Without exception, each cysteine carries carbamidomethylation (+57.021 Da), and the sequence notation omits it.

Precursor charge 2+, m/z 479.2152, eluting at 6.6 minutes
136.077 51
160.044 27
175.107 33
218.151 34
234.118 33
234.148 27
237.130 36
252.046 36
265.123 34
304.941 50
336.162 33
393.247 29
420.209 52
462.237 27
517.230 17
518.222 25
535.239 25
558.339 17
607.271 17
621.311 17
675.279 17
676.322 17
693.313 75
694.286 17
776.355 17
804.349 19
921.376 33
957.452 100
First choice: YTSADGESK [0.99]
PTMs: none | Chemical formula: C39H60N10O18 | Calculated monoisotopic mass: 956.4087 Da | Error: +7.5 ppm | Matched intensity: 39% | Cleavages seen: 4 of 8 | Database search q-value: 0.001 | Protein's organism: Mus musculus | Precursor neutral mass: 956.416 Da | Stretches of unproven order: Y1-T2, S3-A4, G6-E7, S8-K9
Peak assignments: 234.148 [y2+], 420.209 [y4+], 535.239 [y5+], 693.313 [y7+], 265.123 [b2+], 517.230 [y5-H2O+], 518.222 [y5-NH3+], 776.355 [y8-H2O+], 237.130 [a2+], 136.077 [imm(Y)]

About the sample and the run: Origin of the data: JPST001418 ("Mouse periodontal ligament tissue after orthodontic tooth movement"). Source species: Mus musculus. Peptides were produced with trypsin as the protease. Spectra from TripleTOF 5600.